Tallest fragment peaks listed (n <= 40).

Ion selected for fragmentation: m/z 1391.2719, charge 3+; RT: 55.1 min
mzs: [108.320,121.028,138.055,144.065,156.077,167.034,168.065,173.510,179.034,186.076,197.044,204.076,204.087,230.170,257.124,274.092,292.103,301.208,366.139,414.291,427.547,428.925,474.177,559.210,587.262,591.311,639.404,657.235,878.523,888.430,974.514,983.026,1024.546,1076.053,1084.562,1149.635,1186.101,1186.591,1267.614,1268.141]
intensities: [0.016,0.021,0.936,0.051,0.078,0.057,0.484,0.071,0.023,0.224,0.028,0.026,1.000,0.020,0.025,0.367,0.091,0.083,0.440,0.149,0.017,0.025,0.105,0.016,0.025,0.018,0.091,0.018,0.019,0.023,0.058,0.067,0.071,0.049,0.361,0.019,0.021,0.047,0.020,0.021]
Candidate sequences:
* [TMT6plex]-ALPQPQN[Glycan:HexNAc4Hex5NeuAc2]VTSLLGC[Carbamidomethyl]TH as its M+2 isotope - strong
Mods: a TMT 6/10/11-plex tag on the N-terminus, an N-glycan of composition HexNAc4Hex5NeuAc2 on N7 and carbamidomethylation on C14 | Formula: C166[13C]4H278N29[15N]O87S | Share of listed intensity explained: 88% | Backbone bonds with an ion: 8 of 15 | Observed mass: 4170.794 Da (M+2 peak) | Residues the ladder does not order: P3-Q4, P5-V8, T9-L11, G13-C14
Matched peaks: [(156.077, "y1+"), (257.124, "y2+"), (474.177, "y4+"), (587.262, "y5+"), (888.430, "y8+"), (301.208, "b1+"), (414.291, "b2+"), (639.404, "b4+"), (138.055, "ox HexNAc fragment"), (144.065, "ox HexNAc fragment"), (168.065, "ox HexNAc-2H2O"), (186.076, "ox HexNAc-H2O"), (204.087, "ox HexNAc"), (274.092, "ox NeuAc-H2O"), (292.103, "ox NeuAc"), (366.139, "ox HexHexNAc"), (657.235, "ox HexHexNAcNeuAc"), (983.026, "Y0++"), (1084.562, "Y1++"), (1186.101, "Y2++"), (230.170, "tag ion")]

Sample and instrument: This sample is of Homo sapiens origin. Recorded for this sample: material: pituitary tumour tissue; clinical group: non-functioning pituitary tumour; extract: TiO2 phosphopeptide enrichment; tmt channels: non-invasive/non-recurrent (126), invasive (127, 129), recurrent (130); fraction: bRPLC fraction 6. For digestion, trypsin was used. The mass spectrometer used was LTQ Orbitrap, with HCD as the fragmentation method.